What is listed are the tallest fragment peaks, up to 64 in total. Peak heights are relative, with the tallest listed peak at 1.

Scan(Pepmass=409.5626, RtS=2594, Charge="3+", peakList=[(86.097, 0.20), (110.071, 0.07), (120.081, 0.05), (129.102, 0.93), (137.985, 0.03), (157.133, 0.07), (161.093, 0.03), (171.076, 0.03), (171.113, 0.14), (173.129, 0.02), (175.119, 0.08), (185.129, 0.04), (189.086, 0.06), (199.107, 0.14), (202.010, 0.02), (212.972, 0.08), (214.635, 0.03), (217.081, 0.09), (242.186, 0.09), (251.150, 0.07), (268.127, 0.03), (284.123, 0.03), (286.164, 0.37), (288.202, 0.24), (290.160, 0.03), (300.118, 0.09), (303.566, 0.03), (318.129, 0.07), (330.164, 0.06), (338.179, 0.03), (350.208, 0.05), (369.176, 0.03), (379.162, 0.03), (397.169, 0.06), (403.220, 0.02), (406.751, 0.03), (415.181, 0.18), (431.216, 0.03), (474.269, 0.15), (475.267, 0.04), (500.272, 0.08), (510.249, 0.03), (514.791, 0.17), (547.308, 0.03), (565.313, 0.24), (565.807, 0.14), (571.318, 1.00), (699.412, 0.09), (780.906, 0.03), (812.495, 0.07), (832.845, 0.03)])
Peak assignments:
571.318 → y5
286.164 → y5++
288.202 → y2
565.313 → y10++
86.097 → imm. L/I
415.181 → b4
514.791 → y9++
474.269 → y4
171.113 → a2
199.107 → b2
699.412 → y6
217.081 → internal-SE
300.118 → internal-TSE-H2O
242.186 → internal-LK
175.119 → y1
812.495 → y7
318.129 → internal-TSE
330.164 → internal-SEL
189.086 → internal-TS
397.169 → b4-H2O
350.208 → y6++
431.216 → internal-TSEL
171.076 → internal-TS-H2O
161.093 → internal-TS-CO
268.127 → b3-H2O
510.249 → b5-H2O
284.123 → internal-PGE
406.751 → y7++
Assignment: PTSELKPGELR - 99%
Elemental formula: C53H91N15O18; Calculated mass: 1225.6667 Da; Error: -0.6 ppm; Explained intensity: 67%; Bonds covered: 8 of 10; Observed mass: 1225.666 Da; Termini: one end was not made by the enzyme; Order not shown by the fragments: S3-E4, G8-E9

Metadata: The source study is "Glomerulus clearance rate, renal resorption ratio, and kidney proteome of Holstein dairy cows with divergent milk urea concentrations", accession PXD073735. Species of origin: Bos taurus. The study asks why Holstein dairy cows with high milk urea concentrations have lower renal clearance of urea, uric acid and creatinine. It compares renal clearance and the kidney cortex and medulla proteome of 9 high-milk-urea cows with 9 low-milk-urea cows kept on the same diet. Experimental condition: strain: German Holstein; material: kidney cortex and medulla; medium: total mixed ration, 15% crude protein. Enzyme used for proteolysis: trypsin. The mass spectrometer was Q Exactive HF.